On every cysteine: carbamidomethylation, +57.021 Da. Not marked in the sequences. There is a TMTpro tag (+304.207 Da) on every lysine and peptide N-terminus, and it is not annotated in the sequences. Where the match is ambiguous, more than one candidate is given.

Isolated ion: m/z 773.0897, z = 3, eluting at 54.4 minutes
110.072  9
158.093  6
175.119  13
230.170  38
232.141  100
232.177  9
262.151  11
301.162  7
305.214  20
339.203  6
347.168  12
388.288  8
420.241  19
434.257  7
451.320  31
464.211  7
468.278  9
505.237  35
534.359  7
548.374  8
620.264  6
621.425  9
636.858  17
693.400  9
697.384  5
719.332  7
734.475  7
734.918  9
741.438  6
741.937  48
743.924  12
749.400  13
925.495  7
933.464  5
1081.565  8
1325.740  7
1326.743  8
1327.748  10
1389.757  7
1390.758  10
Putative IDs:
1) EKGGYEITIVDASNGR [good]
Formula: C88[13C]14H167N23[15N]4O33 | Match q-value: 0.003 | Neutral mass: 2316.247 Da
Assigned peaks: 158.093 -> y1-NH3 | 175.119 -> y1 | 232.141 -> y2 | 305.214 -> whole tag | 434.257 -> b1 | 636.858 -> b6++ | 693.400 -> b7++ | 734.918 -> b8-H2O++ | 743.924 -> b8++

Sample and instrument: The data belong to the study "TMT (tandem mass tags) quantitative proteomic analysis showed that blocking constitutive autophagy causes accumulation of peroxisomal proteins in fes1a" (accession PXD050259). The analysed material came from Arabidopsis thaliana. Sample conditions: material: seedlings; medium: MS solid medium. The proteins underwent trypsin digestion. Fragmentation was carried out by HCD, with Q Exactive HF as the instrument.